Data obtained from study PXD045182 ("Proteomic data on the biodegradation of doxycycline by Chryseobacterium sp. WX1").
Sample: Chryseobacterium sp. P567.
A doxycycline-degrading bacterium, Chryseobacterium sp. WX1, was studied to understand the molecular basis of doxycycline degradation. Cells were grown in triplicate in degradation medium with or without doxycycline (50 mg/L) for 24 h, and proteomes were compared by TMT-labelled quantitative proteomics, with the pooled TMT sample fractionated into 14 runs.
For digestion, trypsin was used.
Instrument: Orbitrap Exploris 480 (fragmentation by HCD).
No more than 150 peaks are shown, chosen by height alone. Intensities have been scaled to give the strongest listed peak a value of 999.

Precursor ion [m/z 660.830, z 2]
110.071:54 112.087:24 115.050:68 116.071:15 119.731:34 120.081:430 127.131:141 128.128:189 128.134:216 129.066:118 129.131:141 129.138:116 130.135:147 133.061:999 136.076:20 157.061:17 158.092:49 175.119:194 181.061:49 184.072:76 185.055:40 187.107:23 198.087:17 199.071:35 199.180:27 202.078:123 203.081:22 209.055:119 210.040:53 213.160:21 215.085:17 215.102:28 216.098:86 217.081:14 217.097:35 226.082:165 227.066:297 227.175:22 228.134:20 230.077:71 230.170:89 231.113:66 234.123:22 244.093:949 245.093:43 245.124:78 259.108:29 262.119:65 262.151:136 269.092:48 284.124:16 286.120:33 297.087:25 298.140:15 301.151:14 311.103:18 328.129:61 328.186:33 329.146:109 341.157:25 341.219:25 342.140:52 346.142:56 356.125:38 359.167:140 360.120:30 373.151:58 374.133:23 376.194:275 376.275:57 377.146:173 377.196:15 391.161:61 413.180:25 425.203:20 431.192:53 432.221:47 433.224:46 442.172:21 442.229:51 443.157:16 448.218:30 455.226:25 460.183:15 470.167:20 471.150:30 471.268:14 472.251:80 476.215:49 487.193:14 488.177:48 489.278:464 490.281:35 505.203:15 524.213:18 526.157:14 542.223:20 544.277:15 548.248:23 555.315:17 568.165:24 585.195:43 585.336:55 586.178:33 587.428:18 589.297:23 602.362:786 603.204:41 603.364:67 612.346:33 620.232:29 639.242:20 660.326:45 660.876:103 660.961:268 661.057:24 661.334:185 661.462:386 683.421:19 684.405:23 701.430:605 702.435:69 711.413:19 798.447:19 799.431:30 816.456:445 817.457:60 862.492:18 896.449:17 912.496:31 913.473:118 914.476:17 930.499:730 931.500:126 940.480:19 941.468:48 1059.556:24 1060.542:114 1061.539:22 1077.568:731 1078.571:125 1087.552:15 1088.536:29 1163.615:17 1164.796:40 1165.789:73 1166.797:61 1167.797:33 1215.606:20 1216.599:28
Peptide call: DQFNDVLLNSR [99%]
Mods: none | Chemical formula: C56H89N17O20 | Explained intensity: 67% | Bonds covered: 9 of 10 | Residues the ladder does not order: D1-Q2
Interpreted peaks: 112.087: Imm-R-NH3 | 120.081: Imm-F | 127.131: reporter | 128.128: reporter | 128.134: reporter | 129.131: reporter | 129.138: reporter | 130.135: reporter | 158.092: y1-NH3 | 175.119: y1 | 187.107: DV-CO internal | 199.180: LL-CO internal | 213.160: VL internal | 215.102: DV internal | 216.098: a2 | 226.082: b2-H2O | 227.066: b2-NH3 | 227.175: LL internal | 228.134: LN internal | 230.077: ND internal | 234.123: FN-CO internal | 244.093: b2 | 245.093: b2 isotope | 245.124: y2-NH3 | 262.119: FN internal | 262.151: y2 | 328.186: DVL internal | 329.146: NDV internal | 341.219: LLN internal | 359.167: y3-NH3 | 373.151: b3-H2O | 374.133: b3-NH3 | 376.194: y3 | 377.146: FND internal | 377.196: y3 isotope | 391.161: b3 | 442.229: NDVL internal | 471.268: y4-H2O | 472.251: y4-NH3 | 476.215: FNDV internal | 487.193: b4-H2O | 488.177: b4-NH3 | 489.278: y4 | 490.281: y4 isotope | 505.203: b4 | 585.336: y5-NH3 | 602.362: y5 | 603.204: b5-NH3 | 603.364: y5 isotope | 620.232: b5 | 683.421: y6-H2O | 684.405: y6-NH3 | 701.430: y6 | 702.435: y6 isotope | 798.447: y7-H2O | 799.431: y7-NH3 | 816.456: y7 | 817.457: y7 isotope | 912.496: y8-H2O | 913.473: y8-NH3 | 914.476: y8-NH3 isotope | 930.499: y8 | 931.500: y8 isotope | 1059.556: y9-H2O | 1060.542: y9-NH3 | 1061.539: y9-NH3 isotope | 1077.568: y9 | 1078.571: y9 isotope